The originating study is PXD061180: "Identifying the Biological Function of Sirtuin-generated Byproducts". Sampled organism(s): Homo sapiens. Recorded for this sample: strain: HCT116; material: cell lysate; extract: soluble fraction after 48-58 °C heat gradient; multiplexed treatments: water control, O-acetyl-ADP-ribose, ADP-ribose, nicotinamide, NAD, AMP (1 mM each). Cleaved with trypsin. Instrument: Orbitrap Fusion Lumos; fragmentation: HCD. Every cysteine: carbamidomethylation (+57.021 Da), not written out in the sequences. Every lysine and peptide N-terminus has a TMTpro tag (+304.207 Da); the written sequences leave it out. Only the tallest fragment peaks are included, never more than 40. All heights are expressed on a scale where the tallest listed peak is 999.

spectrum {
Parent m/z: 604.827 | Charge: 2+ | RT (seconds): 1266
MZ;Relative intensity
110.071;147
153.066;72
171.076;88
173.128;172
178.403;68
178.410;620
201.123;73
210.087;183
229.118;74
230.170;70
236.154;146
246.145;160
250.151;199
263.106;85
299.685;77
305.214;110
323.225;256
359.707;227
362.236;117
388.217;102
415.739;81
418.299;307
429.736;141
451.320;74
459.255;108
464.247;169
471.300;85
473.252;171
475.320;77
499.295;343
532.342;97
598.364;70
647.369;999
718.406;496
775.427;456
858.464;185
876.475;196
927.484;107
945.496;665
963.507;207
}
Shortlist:
  IGGDAGTSLN, probability 99%
PTMs: only the fixed ones
Molecular formula: C44[13C]7H86N12[15N]2O19
Theoretical neutral mass: 1207.6369 Da
Share of listed intensity explained: 53%
Cleavages seen: 8 of 9
Residues whose order the peaks leave open: L9-N10
Interpreted peaks: b(4)+ at 647.369, b(8)-H2O+ at 945.496, b(5)+ at 718.406, b(6)+ at 775.427, b(1)+ at 418.299, b(8)+ at 963.507, b(7)+ at 876.475, b(7)-H2O+ at 858.464, int(SL-CO) at 173.128, y(2)+ at 246.145, intact tag at 305.214, b(3)+ at 532.342, b(2)+ at 475.320, y(2)-NH3+ at 229.118, int(SL) at 201.123